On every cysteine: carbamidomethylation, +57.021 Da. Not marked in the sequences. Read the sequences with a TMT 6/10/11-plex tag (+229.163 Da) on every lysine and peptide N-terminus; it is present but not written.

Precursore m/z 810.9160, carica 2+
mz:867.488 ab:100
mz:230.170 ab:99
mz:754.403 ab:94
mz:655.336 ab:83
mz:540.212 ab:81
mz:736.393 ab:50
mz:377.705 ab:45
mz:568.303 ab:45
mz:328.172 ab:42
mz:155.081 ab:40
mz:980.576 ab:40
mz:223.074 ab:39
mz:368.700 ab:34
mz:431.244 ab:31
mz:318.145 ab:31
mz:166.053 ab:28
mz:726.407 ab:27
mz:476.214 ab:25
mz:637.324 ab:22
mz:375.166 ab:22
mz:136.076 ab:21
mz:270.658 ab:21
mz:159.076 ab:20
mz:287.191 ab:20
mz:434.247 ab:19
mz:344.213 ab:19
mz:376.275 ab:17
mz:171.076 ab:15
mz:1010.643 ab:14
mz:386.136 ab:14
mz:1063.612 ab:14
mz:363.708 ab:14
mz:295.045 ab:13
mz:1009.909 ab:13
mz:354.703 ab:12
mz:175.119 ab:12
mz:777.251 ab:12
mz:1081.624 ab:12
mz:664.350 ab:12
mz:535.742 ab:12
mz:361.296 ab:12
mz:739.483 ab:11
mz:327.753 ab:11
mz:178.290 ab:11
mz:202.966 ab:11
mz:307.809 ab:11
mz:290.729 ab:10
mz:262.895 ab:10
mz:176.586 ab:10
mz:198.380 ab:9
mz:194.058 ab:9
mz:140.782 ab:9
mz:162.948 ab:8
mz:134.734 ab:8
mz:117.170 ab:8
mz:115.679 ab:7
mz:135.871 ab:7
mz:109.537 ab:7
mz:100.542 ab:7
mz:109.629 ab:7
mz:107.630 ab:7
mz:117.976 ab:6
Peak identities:
* 166.053 = y1
* 223.074 = y2
* 386.136 = y3
* 540.212 = y5
* 344.213 = b1
* 431.244 = b2
* 568.303 = b3
* 655.336 = b4
* 754.403 = b5
* 867.488 = b6
* 434.247 = b6^2+
* 980.576 = b7
* 1081.624 = b8
* 159.076 = y2-CH4SO
* 476.214 = y5-CH4SO
* 637.324 = b4-H2O
* 736.393 = b5-H2O
* 1063.612 = b8-H2O
* 726.407 = a5
* 155.081 = int(PG)
* 318.145 = int(PGY)
* 375.166 = int(PGYG)
* 136.076 = imm(Y)
* 230.170 = cleaved tag
ID: NSHSVIITPGYGM(ox) (0.90) or NSHSVIITP(ox)GYGM (0.10)
Modifications: oxidation on M13; Molecular formula: C68[13C]4H114N17[15N]O22S; Calculated monoisotopic mass: 1619.8180 Da; Mass error: -0.4 ppm; Backbone bonds with an ion: 11 of 12; Precursor neutral mass: 1619.817 Da; Specificity: one end was not made by the enzyme; Order not fixed by the main ion series: P9-G10

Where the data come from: Proteins were subjected to digestion with trypsin. Mass spectrometer used: Orbitrap Fusion Lumos.